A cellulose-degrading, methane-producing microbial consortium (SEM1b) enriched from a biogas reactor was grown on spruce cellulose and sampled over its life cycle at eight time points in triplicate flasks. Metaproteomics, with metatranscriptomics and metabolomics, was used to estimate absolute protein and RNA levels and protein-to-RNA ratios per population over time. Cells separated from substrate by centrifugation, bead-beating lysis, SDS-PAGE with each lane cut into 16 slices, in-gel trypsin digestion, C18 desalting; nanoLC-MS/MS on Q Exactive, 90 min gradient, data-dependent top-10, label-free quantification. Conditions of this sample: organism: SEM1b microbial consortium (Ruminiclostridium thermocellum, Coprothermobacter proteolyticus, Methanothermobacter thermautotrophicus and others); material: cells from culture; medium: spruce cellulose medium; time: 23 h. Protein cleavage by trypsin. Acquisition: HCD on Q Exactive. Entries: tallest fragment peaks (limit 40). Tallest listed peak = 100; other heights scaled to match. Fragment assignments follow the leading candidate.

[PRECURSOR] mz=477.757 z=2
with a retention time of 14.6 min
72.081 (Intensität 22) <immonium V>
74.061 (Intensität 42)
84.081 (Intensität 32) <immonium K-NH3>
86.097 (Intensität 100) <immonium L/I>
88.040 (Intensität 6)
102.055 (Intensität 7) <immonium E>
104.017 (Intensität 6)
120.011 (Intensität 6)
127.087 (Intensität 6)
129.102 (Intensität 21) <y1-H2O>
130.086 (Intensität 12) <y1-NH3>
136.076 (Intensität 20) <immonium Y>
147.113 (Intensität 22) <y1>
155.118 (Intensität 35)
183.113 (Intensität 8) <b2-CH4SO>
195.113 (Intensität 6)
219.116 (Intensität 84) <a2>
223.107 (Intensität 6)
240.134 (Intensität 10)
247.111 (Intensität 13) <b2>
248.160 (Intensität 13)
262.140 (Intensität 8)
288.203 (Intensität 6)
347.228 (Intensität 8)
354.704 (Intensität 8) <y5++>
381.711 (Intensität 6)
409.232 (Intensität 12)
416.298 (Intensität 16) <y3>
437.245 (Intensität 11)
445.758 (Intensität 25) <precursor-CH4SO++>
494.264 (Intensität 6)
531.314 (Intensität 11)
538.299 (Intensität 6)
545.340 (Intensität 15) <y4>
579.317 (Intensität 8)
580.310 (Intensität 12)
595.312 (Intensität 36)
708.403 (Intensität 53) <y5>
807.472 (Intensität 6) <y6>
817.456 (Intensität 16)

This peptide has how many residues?
Length: 7 residues.

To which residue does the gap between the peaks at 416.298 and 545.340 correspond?
The residue matching the gap of 129.042 is glutamate (E), residue mass 129.043.

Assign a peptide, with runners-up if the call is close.
M[Oxidation]VYELRK [99%]

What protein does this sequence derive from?
Histidine--tRNA ligase (hisS, A3DF35, Acetivibrio thermocellus), residues 345 to 351.

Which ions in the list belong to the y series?
y1, y3, y4, y5 and y6.

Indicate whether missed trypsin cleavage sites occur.
1, on the C-terminal side of R6.

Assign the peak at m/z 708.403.
The peak at m/z 708.403 is assigned to y5, which represents the last 5 residues (YELRK), charge 1+.